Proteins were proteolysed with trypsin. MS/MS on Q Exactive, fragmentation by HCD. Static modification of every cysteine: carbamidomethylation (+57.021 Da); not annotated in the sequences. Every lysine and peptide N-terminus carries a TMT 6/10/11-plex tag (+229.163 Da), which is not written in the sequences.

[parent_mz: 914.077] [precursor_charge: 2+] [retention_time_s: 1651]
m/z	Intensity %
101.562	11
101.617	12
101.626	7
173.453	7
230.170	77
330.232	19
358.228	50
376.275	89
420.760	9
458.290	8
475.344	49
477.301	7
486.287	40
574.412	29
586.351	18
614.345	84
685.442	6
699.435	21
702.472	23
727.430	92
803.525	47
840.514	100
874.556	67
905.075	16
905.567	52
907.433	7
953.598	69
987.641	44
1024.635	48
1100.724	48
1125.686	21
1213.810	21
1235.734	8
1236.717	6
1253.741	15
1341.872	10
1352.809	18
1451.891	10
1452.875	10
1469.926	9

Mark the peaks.
  840.514 b5
  727.430 b4
  376.275 y1
  614.345 b3
  230.170 tag ion
  953.598 b6
  874.556 y6
  905.567 parent-NH3^2
  358.228 b1
  475.344 y2
  1100.724 y8
  1024.635 b7
  803.525 y5
  987.641 y7
  486.287 b2
  574.412 y3
  702.472 y4
  1125.686 b8
  1213.810 y9
  699.435 a4
  330.232 a1
  1352.809 b10
  586.351 a3
  905.075 parent-H2O^2
  1253.741 b9
  1341.872 y10
  1451.891 b11
  1469.926 y11
  1235.734 b9-H2O
  458.290 a2
  685.442 y4-NH3
  1236.717 b9-NH3

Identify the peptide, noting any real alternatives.
QQQILLATQVVK
Certainty: 0.99